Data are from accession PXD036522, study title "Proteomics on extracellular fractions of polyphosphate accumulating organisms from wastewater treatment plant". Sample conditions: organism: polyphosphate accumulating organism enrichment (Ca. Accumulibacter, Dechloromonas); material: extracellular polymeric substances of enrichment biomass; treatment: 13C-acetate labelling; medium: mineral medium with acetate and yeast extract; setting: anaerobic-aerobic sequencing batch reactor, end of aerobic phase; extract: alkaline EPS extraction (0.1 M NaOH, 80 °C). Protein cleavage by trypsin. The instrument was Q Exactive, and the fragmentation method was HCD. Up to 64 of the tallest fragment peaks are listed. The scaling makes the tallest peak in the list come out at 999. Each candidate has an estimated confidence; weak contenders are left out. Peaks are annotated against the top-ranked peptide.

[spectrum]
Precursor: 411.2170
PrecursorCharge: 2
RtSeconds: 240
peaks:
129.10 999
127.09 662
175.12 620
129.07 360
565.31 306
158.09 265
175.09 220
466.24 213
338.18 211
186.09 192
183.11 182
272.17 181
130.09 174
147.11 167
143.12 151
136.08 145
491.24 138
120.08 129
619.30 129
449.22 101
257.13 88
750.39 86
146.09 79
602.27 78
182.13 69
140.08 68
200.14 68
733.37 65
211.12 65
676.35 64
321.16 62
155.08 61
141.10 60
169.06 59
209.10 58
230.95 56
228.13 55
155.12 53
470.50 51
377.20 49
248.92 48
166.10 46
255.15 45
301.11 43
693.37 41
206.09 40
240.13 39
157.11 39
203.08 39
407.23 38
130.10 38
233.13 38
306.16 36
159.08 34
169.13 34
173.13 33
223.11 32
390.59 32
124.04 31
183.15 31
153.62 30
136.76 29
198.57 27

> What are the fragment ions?
| m/z | ion |
|---|---|
| 175.12 | y(1) |
| 338.18 | y(2) |
| 466.24 | y(3) |
| 565.31 | y(4) |
| 693.37 | y(5) |
| 750.39 | y(6) |
| 129.07 | b(2) |
| 257.13 | b(3) |
| 157.11 | y(1)-H2O |
| 158.09 | y(1)-NH3 |
| 321.16 | y(2)-NH3 |
| 449.22 | y(3)-NH3 |
| 676.35 | y(5)-NH3 |
| 733.37 | y(6)-NH3 |
| 136.08 | Y immonium |

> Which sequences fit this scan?
AGQVQYR
Confidence in the match: confident

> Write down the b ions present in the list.
b2 and b3.

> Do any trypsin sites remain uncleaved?
There are none.

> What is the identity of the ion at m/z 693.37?
The peak at m/z 693.37 is y(5): the last 5 residues (QVQYR), charge 1+.

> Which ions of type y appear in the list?
y1, y2, y3, y4, y5 and y6.